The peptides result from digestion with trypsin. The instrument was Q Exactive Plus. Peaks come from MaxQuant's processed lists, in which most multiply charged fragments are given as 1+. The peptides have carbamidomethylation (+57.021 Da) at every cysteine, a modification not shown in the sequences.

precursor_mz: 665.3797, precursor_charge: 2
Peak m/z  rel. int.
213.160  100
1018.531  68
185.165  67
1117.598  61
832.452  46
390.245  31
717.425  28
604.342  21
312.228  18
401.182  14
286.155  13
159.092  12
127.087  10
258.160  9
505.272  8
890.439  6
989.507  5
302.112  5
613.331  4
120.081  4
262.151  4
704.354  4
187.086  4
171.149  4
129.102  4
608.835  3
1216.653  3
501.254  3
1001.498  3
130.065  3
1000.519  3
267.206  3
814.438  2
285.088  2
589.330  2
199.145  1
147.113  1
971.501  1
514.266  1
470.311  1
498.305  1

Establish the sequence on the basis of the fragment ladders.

Taking the precursor at m/z 665.3797 with its charge of 2+, we get a neutral mass of 1328.745 Da.

y-ion series, C-terminus onward, starting at 19.018 (water plus a proton):
y1 147.113: +128.095 = K
y3 390.245: +243.132 = tentatively D + K, or R + S, order unknown
y4 505.272: +115.027 = D
y5 604.342: +99.070 = V
y6 717.425: +113.083 = L/I
y7 832.452: +115.027 = D
y8 1018.531: +186.079 = W
y9 1117.598: +99.067 = V
Going from the last y ion to the whole peptide (MH+): 212.15 = tentatively L/I + V, order unknown

b series read N-terminus first; origin at a proton (1.007):
b2 213.160: +212.153 = tentatively L/I + V, order unknown
b3 312.228: +99.068 = V
b4 498.305: +186.077 = W
b5 613.331: +115.026 = D

Putting the steps together: <gap 212.153>VWDLVD<gap 243.132>K. This is not a full sequence. L stands for leucine or isoleucine, which have the same mass.

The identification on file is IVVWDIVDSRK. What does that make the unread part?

212.153: IV, 212.152 by calculation
243.132: SR, 243.133 by calculation
Peptide mass: 1328.745 Da (calculated).

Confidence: 99%
Assigned peaks: y1-18 (129.102), y1 (147.113), Imm-W (159.092), internal-VV-28 (171.149), a2 (185.165), internal-VV (199.145), b2 (213.160), internal-VW-28 (258.160), internal-VW (286.155), internal-WD (302.112), b3 (312.228), y3 (390.245), internal-VWD (401.182), a4 (470.311), b4 (498.305), y8-17^2 (501.254), y4 (505.272), internal-VWDI (514.266), y5 (604.342), y10^2 (608.835), b5 (613.331), y6 (717.425), y7-18 (814.438), y7 (832.452), y8-18 (1000.519), y8-17 (1001.498), y8 (1018.531), y9 (1117.598)